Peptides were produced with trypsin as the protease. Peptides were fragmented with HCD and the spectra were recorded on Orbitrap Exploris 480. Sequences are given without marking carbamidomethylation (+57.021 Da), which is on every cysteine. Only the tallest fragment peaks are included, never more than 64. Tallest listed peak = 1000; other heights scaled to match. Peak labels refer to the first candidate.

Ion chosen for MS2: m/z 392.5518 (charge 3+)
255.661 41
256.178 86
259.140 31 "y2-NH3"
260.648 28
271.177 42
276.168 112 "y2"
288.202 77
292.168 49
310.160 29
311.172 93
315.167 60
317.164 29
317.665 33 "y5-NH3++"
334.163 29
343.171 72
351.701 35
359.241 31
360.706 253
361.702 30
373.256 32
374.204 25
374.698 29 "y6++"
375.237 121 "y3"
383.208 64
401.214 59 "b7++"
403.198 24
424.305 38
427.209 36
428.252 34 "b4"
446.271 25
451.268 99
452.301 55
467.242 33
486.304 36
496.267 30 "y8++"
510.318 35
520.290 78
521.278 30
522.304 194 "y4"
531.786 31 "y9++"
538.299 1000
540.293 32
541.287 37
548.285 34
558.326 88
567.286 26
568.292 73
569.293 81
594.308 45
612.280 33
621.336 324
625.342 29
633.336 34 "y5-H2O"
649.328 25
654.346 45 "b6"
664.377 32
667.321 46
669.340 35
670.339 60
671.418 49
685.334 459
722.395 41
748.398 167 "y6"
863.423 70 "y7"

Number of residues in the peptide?
10 residues long.

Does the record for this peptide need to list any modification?
No.

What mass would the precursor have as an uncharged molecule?
1174.634 Da, the result of (m/z minus 1.00728) times 3.

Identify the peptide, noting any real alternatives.
LAKDPEFVTR
Chance of being right: 99%
Also possible: none
Probable co-eluting peptide: RVPVPDHVVR (3+), giving b2 256.178, y3 373.256, b4 452.301, y4 510.318, y5 625.342, b6 664.377, y6 722.395